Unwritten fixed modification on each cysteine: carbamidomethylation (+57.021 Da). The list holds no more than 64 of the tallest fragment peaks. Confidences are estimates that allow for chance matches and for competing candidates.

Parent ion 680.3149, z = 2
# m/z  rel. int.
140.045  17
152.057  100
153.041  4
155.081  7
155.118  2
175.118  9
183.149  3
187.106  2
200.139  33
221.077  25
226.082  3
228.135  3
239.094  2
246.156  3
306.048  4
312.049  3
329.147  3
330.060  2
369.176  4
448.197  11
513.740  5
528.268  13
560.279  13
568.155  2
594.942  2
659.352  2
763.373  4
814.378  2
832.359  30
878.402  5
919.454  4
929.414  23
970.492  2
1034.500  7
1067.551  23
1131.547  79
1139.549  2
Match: FYHPSEAPPISD
Confidence in the match: more likely than not
Neutral mass: 1358.615 Da
Interpreted peaks: y2 at 221.08 | y5 at 528.27 | b3 at 448.20 | b7 at 832.36 | b8 at 929.41 | b9^2 at 513.74 | b10 at 1139.55

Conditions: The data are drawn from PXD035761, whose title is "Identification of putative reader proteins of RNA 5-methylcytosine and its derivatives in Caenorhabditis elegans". Material from Caenorhabditis elegans was analysed. Sample details: material: whole worm lysate, RNA bait pulldown; time: gravid adult; medium: NGM plates with E. coli HB101. Protease used: trypsin. MS instrument: Q Exactive. Note that fragments of known charge are reported as if singly charged.